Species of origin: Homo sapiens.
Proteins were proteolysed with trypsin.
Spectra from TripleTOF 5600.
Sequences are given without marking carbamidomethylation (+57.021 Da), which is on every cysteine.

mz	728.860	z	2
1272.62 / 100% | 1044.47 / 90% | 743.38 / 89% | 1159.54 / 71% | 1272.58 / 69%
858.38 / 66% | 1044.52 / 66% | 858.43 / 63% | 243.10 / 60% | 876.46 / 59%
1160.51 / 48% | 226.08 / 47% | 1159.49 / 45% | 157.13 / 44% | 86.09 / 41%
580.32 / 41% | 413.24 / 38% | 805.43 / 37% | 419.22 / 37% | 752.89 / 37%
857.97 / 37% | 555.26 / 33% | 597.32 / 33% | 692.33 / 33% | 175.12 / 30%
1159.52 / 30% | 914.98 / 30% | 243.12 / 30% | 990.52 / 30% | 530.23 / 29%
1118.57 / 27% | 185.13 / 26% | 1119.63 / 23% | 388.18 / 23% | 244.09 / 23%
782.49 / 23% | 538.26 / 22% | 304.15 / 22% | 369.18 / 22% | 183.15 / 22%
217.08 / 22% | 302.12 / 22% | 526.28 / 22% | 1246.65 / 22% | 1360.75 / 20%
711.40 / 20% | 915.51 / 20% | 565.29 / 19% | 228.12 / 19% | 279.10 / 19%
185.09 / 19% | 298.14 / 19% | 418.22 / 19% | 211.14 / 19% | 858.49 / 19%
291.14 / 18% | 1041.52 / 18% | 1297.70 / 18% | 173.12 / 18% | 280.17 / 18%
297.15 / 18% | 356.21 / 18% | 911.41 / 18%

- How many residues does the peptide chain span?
  It contains 11 residues.

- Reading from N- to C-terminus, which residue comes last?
  That is arginine (R).

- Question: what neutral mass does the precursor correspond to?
  1455.705 Da [(m/z − 1.00728) × 2].

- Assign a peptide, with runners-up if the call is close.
  1) AILDWDYYIER	very strong

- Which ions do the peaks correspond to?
  86.09 = immonium L/I, 175.12 = y1+, 185.13 = b2+, 413.24 = b4+, 580.32 = y4+, 743.38 = y5+, 1044.47 = y7+, 1159.52 = y8+, 1272.58 = y9+